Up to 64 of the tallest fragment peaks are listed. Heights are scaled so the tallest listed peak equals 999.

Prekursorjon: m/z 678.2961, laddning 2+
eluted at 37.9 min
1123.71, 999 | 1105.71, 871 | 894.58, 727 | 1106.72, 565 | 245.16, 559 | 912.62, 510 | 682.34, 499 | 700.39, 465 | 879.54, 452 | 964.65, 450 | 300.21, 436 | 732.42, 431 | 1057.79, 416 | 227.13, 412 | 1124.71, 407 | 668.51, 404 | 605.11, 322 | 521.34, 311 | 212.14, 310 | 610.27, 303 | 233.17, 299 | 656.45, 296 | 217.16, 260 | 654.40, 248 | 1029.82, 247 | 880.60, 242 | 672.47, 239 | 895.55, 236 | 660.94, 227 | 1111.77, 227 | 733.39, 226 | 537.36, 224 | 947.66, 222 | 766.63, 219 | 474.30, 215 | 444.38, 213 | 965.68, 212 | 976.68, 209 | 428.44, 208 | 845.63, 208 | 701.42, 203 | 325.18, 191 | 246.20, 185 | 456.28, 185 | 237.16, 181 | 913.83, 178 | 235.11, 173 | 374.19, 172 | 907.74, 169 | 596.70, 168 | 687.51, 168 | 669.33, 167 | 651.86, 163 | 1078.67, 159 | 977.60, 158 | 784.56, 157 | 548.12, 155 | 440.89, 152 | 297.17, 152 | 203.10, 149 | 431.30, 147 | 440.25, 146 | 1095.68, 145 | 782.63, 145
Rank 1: EDFGGGHPDPNLT
Confidence in the match: confident, 99%
Modified residues: none; Elemental formula: C58H82N16O22; Theoretical neutral mass: 1354.5790 Da; Mass error: -1.0 ppm; Precursor neutral mass: 1354.578 Da; Order taken from the database: E1-D2, G5-H7, P8-D9, P10-N11, L12-T13
Fragment annotation:
233.17,y2+
444.38,y4+
656.45,y6+
907.74,y9+
964.65,y10+
1111.77,y11+
245.16,b2+
700.39,b7+
912.62,b9+
1123.71,b11+
227.13,b2-H2O+
374.19,b3-H2O+
431.30,b4-H2O+
682.34,b7-H2O+
217.16,a2+
701.42,b7+ M+1
965.68,y10+ M+1
1124.71,b11+ M+1

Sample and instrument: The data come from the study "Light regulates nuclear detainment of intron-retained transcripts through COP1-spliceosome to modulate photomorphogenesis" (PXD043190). The sample analysed here came from Arabidopsis thaliana. Sample conditions: genotype: DCS4 overexpression (Flag tag); treatment: immunoprecipitation bait DCS4 (Flag tag). The proteins were cleaved with trypsin. The instrument in this experiment was Orbitrap Fusion; ions were fragmented by HCD. Fragments were measured at unit resolution, so match them within 0.5 m/z.